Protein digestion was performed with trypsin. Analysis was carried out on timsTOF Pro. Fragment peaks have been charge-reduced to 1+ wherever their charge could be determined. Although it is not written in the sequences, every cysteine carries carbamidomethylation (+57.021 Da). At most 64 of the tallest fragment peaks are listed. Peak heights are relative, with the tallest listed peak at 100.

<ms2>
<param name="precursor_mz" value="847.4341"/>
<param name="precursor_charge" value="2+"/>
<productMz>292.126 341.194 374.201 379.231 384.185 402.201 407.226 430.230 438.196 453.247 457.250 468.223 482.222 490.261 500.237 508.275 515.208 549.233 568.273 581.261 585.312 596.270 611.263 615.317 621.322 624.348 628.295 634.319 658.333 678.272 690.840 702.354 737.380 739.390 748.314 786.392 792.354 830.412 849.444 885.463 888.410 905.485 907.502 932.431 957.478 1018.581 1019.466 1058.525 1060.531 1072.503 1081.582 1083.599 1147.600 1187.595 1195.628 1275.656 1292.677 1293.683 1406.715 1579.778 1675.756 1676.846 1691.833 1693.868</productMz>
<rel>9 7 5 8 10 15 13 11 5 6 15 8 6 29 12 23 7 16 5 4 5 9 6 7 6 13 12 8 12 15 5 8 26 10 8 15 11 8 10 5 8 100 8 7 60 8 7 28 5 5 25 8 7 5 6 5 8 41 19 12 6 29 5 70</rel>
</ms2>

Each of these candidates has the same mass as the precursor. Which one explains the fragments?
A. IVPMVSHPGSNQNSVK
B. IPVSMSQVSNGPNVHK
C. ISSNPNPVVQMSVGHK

Choose C, ISSNPNPVVQMSVGHK. Series b and y, matched ions: 0 for A, 1 for B and 9 for C.

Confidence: 99%
Explained peaks:
341.194 → y3
374.201 → a4
384.185 → b4-H2O
402.201 → b4
482.222 → b5-NH3
596.270 → b6-NH3
658.333 → y6
786.392 → y7
885.463 → y8
1081.582 → y10
1195.628 → y11
1275.656 → y12-NH3
1292.677 → y12
1406.715 → y13
1693.868 → precursor